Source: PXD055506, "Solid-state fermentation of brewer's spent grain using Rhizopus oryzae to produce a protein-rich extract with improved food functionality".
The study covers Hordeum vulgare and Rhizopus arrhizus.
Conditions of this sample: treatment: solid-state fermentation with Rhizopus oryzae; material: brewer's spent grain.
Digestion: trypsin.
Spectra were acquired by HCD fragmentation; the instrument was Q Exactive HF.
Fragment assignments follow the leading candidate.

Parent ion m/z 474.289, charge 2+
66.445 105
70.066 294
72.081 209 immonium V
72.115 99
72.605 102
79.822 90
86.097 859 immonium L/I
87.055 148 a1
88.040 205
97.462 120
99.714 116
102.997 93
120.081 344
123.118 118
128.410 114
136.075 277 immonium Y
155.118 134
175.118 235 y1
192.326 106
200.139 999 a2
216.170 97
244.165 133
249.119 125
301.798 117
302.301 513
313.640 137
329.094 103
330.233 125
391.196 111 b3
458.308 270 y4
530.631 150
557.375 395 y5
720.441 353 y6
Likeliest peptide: NLYVIAVR - strong
PTMs: none
Monoisotopic mass: 946.5600 Da
Share of listed intensity explained: 52%
Bond coverage: 4 of 7
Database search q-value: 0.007
From protein: 60S ribosomal protein L23 (G6F51_002616, A0A9P6X6T7)
Residues: 21-28
Organism: Rhizopus oryzae
Precursor neutral mass: 946.563 Da
Stretches of unproven order: N1-L2, I5-V7